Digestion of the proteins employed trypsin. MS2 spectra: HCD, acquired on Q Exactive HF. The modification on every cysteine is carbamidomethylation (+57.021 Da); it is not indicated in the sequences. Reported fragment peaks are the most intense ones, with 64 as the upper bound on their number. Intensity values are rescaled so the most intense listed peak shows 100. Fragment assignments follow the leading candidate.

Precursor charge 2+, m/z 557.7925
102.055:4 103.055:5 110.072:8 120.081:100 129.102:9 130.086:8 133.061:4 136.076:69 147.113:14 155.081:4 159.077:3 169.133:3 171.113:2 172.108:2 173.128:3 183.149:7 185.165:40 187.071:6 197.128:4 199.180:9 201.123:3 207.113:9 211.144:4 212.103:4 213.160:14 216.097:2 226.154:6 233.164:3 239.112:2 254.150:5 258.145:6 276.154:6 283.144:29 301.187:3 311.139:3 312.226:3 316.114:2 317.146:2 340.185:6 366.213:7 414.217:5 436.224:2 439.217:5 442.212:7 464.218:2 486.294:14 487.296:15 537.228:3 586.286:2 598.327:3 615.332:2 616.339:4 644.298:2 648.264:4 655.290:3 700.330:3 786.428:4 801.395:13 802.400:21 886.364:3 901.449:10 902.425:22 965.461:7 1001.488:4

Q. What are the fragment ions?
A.
ion	m/z
y1 +K	147.113
y2 +E	276.154
y3 +Y	439.217
y4 +F	586.286
y5 +N	700.330
y7 +TT	902.425
y8 +V	1001.488
b2 +IV	213.160
y1-H2O	129.102
y1-NH3	130.086
y2-H2O	258.145
a2	185.165
int. VT-CO	173.128
int. VT	201.123
int. TN	216.097
int. FY-CO	283.144
int. FY	311.139
int. TTN	317.146
Imm-E	102.055
Imm-F	120.081
Imm-Y	136.076

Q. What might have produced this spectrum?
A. IVTTNFYEK
ID confidence: secure

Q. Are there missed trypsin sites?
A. No, none.

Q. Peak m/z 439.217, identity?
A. The peak at m/z 439.217 is assigned to y3, which represents the last 3 residues (YEK), charge 1+.

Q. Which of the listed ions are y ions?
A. y1, y2, y3, y4, y5, y7 and y8.

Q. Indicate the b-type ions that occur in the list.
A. b2.